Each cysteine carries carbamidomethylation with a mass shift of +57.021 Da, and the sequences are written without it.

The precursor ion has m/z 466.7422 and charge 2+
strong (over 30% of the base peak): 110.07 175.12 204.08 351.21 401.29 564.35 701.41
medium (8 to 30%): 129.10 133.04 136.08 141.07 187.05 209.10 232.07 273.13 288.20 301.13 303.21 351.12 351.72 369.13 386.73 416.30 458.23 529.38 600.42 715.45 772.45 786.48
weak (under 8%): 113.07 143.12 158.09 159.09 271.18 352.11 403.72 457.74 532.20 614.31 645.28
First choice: CAHYLIR
Confidence in the match: very high
Mods: only the fixed ones; Matched intensity: 80%; Backbone bonds with an ion: 6 of 6; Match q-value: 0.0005; Organism: Mus musculus; Order not shown by the fragments: none
Interpreted peaks: 564.35 [y4] | 110.07 [H immonium] | 351.21 [y5++] | 701.41 [y5] | 175.12 [y1] | 204.08 [a2] | 401.29 [y3] | 369.13 [b3] | 458.23 [parent-NH3++] | 133.04 [a1] | 136.08 [Y immonium] | 386.73 [y6++] | 301.13 [internal HY] | 288.20 [y2] | 209.10 [internal AH] | 273.13 [internal HY-CO] | 232.07 [b2] | 772.45 [y6] | 351.12 [b3-H2O] | 457.74 [parent-H2O++] | 271.18 [y2-NH3] | 158.09 [y1-NH3] | 645.28 [b5] | 532.20 [b4]

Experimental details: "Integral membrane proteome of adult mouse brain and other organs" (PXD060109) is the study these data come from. The sample was obtained from Mus musculus. The sample: genotype: wild type; material: heart; extract: integral membrane fraction (carbonate-extracted); time: adult. Proteolysis was carried out with trypsin.